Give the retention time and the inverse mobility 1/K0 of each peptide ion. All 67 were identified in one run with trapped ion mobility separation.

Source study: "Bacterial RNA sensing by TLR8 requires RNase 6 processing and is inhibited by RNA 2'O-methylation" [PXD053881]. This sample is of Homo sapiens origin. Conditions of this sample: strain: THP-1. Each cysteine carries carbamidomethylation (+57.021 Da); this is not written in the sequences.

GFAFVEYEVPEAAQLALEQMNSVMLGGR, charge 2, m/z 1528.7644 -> 1/K0 1.426, RT 95.2 min
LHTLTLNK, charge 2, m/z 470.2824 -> 1/K0 0.820, RT 15.0 min
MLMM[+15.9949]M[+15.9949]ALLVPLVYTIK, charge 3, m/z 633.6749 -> 1/K0 0.915, RT 93.9 min
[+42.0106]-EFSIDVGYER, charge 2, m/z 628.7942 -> 1/K0 0.907, RT 70.8 min
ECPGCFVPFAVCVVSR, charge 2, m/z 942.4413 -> 1/K0 1.118, RT 81.5 min
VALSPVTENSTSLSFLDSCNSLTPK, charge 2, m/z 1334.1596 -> 1/K0 1.352, RT 81.1 min
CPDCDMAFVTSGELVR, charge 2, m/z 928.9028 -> 1/K0 1.089, RT 68.6 min
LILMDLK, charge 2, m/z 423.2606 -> 1/K0 0.761, RT 62.3 min
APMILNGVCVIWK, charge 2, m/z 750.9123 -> 1/K0 1.040, RT 82.5 min
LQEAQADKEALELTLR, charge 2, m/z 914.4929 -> 1/K0 1.196, RT 54.1 min
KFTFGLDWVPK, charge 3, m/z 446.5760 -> 1/K0 0.753, RT 74.8 min
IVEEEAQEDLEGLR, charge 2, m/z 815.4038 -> 1/K0 1.035, RT 54.2 min
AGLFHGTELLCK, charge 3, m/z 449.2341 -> 1/K0 0.737, RT 47.8 min
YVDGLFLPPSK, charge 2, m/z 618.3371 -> 1/K0 0.902, RT 64.7 min
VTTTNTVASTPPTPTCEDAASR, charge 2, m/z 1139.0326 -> 1/K0 1.204, RT 31.3 min
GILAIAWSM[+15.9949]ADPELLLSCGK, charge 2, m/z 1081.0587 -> 1/K0 1.230, RT 90.6 min
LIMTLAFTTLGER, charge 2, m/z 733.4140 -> 1/K0 1.019, RT 84.3 min
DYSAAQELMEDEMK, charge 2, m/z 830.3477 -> 1/K0 1.033, RT 69.9 min
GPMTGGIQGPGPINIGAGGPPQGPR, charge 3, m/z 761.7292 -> 1/K0 0.914, RT 65.6 min
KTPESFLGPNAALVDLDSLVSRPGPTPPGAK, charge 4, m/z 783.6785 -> 1/K0 0.999, RT 84.1 min
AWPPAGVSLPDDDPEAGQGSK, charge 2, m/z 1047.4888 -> 1/K0 1.165, RT 66.0 min
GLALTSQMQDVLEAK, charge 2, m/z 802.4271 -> 1/K0 1.084, RT 75.5 min
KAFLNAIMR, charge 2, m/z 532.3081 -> 1/K0 0.861, RT 40.2 min
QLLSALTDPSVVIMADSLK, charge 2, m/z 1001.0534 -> 1/K0 1.211, RT 89.2 min
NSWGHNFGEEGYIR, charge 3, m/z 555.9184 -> 1/K0 0.817, RT 42.7 min
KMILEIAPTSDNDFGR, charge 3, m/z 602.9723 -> 1/K0 0.813, RT 60.7 min
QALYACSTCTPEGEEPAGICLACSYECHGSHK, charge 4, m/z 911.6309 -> 1/K0 1.064, RT 56.9 min
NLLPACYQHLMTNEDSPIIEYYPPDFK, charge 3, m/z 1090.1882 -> 1/K0 1.034, RT 84.6 min
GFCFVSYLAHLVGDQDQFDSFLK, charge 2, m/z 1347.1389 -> 1/K0 1.425, RT 95.1 min
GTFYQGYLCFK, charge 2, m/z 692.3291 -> 1/K0 0.961, RT 69.8 min
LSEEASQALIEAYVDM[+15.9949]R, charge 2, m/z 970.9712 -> 1/K0 1.118, RT 77.5 min
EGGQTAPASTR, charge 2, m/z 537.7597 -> 1/K0 0.830, RT 2.9 min
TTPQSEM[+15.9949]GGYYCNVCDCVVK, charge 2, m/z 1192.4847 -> 1/K0 1.210, RT 45.2 min
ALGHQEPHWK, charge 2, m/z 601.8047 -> 1/K0 0.919, RT 9.2 min
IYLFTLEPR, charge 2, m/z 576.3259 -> 1/K0 0.883, RT 71.2 min
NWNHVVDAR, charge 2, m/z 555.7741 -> 1/K0 0.892, RT 16.3 min
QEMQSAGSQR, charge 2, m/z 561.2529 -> 1/K0 0.850, RT 3.0 min
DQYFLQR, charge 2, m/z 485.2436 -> 1/K0 0.818, RT 34.4 min
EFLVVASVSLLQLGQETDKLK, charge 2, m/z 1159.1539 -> 1/K0 1.454, RT 88.7 min
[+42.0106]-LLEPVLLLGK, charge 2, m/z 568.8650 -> 1/K0 0.908, RT 91.9 min
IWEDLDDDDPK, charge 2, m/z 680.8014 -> 1/K0 0.984, RT 44.8 min
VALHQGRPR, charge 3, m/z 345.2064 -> 1/K0 0.700, RT 2.9 min
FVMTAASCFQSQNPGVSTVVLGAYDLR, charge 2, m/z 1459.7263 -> 1/K0 1.393, RT 85.7 min
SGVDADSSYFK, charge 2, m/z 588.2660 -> 1/K0 0.878, RT 30.5 min
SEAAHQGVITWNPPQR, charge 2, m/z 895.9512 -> 1/K0 1.074, RT 36.8 min
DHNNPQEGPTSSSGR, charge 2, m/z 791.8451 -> 1/K0 0.974, RT 4.3 min
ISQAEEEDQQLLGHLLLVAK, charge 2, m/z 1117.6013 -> 1/K0 1.371, RT 83.6 min
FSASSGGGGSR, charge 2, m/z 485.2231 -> 1/K0 0.787, RT 6.0 min
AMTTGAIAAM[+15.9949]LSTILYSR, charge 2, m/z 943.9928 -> 1/K0 1.167, RT 88.3 min
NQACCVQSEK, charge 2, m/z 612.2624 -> 1/K0 0.901, RT 4.5 min
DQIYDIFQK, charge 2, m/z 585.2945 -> 1/K0 0.892, RT 67.7 min
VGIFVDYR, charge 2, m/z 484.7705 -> 1/K0 0.819, RT 53.0 min
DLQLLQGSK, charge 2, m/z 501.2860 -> 1/K0 0.825, RT 42.0 min
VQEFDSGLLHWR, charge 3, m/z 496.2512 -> 1/K0 0.803, RT 66.0 min
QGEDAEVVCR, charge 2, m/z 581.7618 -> 1/K0 0.872, RT 11.5 min
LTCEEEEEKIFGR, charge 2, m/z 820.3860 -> 1/K0 1.051, RT 44.5 min
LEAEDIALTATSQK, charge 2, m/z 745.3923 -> 1/K0 1.009, RT 53.2 min
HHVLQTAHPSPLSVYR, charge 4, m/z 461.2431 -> 1/K0 0.809, RT 24.0 min
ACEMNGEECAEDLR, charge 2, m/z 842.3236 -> 1/K0 1.035, RT 27.8 min
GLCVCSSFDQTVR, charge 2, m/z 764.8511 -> 1/K0 1.004, RT 49.8 min
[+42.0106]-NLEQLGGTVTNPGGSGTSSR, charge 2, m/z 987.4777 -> 1/K0 1.116, RT 48.3 min
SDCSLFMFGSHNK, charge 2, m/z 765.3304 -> 1/K0 1.054, RT 50.9 min
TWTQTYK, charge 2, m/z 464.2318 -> 1/K0 0.806, RT 14.3 min
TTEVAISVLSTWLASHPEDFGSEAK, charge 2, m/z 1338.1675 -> 1/K0 1.525, RT 88.3 min
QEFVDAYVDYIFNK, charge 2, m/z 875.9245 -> 1/K0 1.111, RT 86.4 min
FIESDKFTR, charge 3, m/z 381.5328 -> 1/K0 0.750, RT 22.6 min
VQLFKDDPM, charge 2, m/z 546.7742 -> 1/K0 0.855, RT 53.0 min